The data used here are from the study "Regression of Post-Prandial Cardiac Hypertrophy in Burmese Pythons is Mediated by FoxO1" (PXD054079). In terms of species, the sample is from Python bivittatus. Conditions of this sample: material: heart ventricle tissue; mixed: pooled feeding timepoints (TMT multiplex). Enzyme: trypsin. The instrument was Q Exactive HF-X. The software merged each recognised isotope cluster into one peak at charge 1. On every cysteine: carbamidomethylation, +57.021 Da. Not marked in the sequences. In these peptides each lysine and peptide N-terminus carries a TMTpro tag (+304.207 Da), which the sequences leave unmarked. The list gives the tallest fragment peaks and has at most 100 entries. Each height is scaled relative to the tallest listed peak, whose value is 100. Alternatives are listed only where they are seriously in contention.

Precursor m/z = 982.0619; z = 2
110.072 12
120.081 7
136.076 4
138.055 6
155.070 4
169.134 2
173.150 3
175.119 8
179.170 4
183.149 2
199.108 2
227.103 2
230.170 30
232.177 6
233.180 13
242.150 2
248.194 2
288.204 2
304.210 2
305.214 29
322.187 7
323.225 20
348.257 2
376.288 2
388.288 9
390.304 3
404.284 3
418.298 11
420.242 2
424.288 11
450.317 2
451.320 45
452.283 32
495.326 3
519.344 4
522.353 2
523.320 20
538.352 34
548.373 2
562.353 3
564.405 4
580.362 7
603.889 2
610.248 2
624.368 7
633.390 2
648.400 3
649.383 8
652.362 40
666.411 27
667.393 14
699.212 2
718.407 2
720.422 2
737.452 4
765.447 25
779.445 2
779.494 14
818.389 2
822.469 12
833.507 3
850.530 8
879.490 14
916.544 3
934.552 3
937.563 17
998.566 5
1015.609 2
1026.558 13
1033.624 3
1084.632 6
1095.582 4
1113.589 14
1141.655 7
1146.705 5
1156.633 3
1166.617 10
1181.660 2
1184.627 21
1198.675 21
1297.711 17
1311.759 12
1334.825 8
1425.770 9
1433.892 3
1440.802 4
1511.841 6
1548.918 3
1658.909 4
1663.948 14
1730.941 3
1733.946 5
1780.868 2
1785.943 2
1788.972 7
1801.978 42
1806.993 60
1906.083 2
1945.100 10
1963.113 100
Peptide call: FAELGGFSAIQSK
Match confidence: 0.99
Mods: only the fixed ones; Molecular formula: C78[13C]14H145N17[15N]4O25; Mass error: +1.1 ppm; Bonds covered: 12 of 12; Order taken from the database: none
Ion assignments: y1 = 451.320, y2 = 538.352, y3 = 666.411, y4 = 779.494, y5 = 850.530, y6 = 937.563, y7 = 1084.632, y8 = 1141.655, y9 = 1198.675, y10 = 1311.759, y11 = 1440.802, y12 = 1511.841, b1 = 452.283, b2 = 523.320, b3 = 652.362, b4 = 765.447, b5 = 822.469, b6 = 879.490, b7 = 1026.558, b8 = 1113.589, b9 = 1184.627, b10 = 1297.711, b11 = 1425.770, y3-H2O = 648.400, y3-NH3 = 649.383, y5-NH3 = 833.507, b8-H2O = 1095.582, b9-H2O = 1166.617, a1 = 424.288, a2 = 495.326, a3 = 624.368, a4 = 737.452, a7 = 998.566, a9 = 1156.633, prec = 1963.113, int(IQ) = 242.150, F immonium = 120.081, tag ion = 305.214